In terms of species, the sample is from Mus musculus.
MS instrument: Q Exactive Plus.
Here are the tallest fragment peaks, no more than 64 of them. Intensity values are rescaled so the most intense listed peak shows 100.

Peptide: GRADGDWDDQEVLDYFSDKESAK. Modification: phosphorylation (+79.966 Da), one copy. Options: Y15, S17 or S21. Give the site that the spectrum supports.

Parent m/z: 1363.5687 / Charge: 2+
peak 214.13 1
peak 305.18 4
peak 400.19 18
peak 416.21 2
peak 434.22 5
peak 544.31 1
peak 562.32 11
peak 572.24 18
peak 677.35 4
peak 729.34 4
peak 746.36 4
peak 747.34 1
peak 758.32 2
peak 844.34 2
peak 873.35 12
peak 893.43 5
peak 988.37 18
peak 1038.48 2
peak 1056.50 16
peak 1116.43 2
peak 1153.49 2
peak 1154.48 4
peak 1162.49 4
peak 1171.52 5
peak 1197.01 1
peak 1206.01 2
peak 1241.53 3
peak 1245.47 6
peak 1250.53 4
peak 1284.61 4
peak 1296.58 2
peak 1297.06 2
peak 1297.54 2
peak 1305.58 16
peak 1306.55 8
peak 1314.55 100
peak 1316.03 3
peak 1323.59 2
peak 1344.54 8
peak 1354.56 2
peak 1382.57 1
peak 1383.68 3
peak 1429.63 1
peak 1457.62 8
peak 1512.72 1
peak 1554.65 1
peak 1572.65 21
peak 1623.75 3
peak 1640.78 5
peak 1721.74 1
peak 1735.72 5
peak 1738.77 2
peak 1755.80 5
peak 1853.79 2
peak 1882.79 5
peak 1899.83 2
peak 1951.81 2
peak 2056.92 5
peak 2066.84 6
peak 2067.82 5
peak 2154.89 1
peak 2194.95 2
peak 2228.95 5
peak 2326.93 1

Result: site S17, GRADGDWDDQEVLDYFS(+79.97)DKESAK. Compatible with y7 at 844.34, b15 at 1735.72 and b16 at 1882.79: S17. Not compatible: Y15. The evidence from y4 at 434.22, y5 at 562.32 and y6 at 677.35 fits S17 and not S21.

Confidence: 99%
Annotation: 214.13 b2; 305.18 y3; 400.19 b4; 416.21 y4-H2O; 434.22 y4; 544.31 y5-H2O; 562.32 y5; 572.24 b6; 677.35 y6; 746.36 y7-H3PO4; 758.32 b7; 844.34 y7; 873.35 b8; 893.43 y8-H3PO4; 988.37 b9; 1056.50 y9-H3PO4; 1116.43 b10; 1154.48 y9; 1162.49 b20-H3PO4 2+; 1171.52 y10-H3PO4; 1206.01 b21-H3PO4 2+; 1241.53 b22-H3PO4 2+; 1245.47 b11; 1284.61 y11-H3PO4; 1344.54 b12; 1354.56 prec-H2O 2+; 1382.57 y11; 1383.68 y12-H3PO4; 1429.63 a13; 1457.62 b13; 1512.72 y13-H3PO4; 1554.65 b14-H2O; 1572.65 b14; 1640.78 y14-H3PO4; 1721.74 y14-NH3; 1735.72 b15; 1738.77 y14; 1755.80 y15-H3PO4; 1853.79 y15; 1882.79 b16; 1951.81 b17-H3PO4; 2056.92 y17-H3PO4; 2066.84 b18-H3PO4; 2067.82 b18-H3PO4 M+1; 2154.89 y17; 2194.95 b19-H3PO4; 2228.95 y19-H3PO4; 2326.93 y19